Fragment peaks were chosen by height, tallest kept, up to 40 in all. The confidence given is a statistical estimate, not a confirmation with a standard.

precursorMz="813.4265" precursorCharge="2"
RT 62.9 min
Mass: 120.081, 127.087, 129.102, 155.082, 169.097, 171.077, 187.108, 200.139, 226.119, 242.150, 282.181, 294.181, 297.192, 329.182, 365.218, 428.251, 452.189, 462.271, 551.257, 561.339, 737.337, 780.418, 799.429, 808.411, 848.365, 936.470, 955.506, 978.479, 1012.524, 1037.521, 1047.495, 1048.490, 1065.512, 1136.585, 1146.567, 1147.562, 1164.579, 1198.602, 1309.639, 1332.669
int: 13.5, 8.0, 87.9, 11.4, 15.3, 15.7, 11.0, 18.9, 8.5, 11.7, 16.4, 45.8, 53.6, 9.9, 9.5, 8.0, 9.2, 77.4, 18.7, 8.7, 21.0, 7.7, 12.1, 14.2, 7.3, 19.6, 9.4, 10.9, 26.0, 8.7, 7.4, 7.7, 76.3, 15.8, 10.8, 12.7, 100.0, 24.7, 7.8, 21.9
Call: VSLQWGHQEVPAKF, almost certain, 99%
Modifications: none | Calculated monoisotopic mass: 1624.8362 Da | Backbone bonds with an ion: 10 of 13 | Neutral mass: 1624.838 Da
Interpreted peaks: 120.081 = immonium F; 169.097 = b2-18; 187.108 = b2; 200.139 = internal AK; 242.150 = internal LQ; 282.181 = b3-18; 294.181 = y2; 297.192 = internal PAK; 329.182 = internal SLQ; 365.218 = y3; 428.251 = b4; 452.189 = internal GHQE; 462.271 = y4; 561.339 = y5; 780.418 = a7; 808.411 = b7; 936.470 = b8; 955.506 = y8; 1012.524 = y9; 1037.521 = a9; 1047.495 = b9-18; 1048.490 = b9-17; 1065.512 = b9; 1136.585 = a10; 1146.567 = b10-18; 1147.562 = b10-17; 1164.579 = b10; 1198.602 = y10; 1309.639 = y11-17; 1332.669 = b12

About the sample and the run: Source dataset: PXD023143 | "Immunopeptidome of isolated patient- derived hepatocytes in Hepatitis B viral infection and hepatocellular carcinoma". Organism of origin: Homo sapiens. Sample conditions: extract: HLA-I bound peptides (immunoprecipitation). A protease was not used on the sample before the peptides were measured. The spectra come from Orbitrap Fusion Lumos, and fragmentation was by HCD.